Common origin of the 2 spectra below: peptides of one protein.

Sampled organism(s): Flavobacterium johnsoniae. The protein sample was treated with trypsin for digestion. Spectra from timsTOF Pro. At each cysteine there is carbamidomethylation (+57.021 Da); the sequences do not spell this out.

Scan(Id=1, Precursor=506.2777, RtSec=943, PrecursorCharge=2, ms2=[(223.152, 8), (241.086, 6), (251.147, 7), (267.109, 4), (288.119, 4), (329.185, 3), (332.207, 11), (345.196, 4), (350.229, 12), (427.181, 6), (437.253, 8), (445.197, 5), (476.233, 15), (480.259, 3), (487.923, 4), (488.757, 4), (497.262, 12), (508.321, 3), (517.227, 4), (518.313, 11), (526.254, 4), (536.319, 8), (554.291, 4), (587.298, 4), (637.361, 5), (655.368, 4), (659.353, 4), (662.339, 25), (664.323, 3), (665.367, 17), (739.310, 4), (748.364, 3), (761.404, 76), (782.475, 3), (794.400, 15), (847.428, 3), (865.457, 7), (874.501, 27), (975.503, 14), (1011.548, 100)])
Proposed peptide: HLVSVEEAK
Match probability: 0.99
Explained peaks: 1011.548 precursor | 761.404 y7 | 874.501 y8 | 662.339 y6 | 665.367 b6 | 794.400 b7 | 476.233 y4 | 497.262 precursor-18^2+ | 518.313 b5-18 | 332.207 b3-18 | 223.152 a2 | 437.253 b4 | 536.319 b5 | 251.147 b2 | 865.457 b8 | 445.197 SVEE internal | 329.185 y3-18 | 847.428 b8-18

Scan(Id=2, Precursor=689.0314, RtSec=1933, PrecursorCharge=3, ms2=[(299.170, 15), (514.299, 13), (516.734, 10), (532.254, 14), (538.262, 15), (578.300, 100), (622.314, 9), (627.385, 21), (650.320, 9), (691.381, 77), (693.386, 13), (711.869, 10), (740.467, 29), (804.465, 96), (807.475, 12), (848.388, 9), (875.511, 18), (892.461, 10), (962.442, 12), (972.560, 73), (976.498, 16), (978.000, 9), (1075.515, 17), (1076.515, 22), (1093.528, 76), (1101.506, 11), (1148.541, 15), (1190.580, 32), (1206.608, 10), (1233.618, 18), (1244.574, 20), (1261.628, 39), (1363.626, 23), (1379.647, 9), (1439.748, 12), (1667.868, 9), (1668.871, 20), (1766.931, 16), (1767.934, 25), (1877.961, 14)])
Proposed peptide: LGQVVEHESNPAILGM(ox)INK
Match probability: 0.99
Explained peaks: 578.300 y5 | 804.465 y7 | 691.381 y6 | 1093.528 b10 | 972.560 y9 | 1261.628 b12 | 1190.580 b11 | 740.467 y7-64 | 1767.934 y16 isotope | 1076.515 b10-17 | 627.385 y6-64 | 1244.574 b12-17 | 875.511 y8 | 1075.515 b10-18 | 976.498 y18^2+ | 1766.931 y16 | 538.262 b10-18^2+ | 299.170 b3 | 1877.961 y17-17 | 514.299 y5-64 | 962.442 b9-17 | 1439.748 y13 | 892.461 b8 | 711.869 y13-17^2+ | 622.314 b12-18^2+ | 1667.868 y15

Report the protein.
Large ribosomal subunit protein uL30 (rpmD, A5FN03).

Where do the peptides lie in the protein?
LGQVVEHESNPAILGMINK (31-49), HLVSVEEAK (52-60).

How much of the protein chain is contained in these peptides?
Coverage 47% (28/60 residues).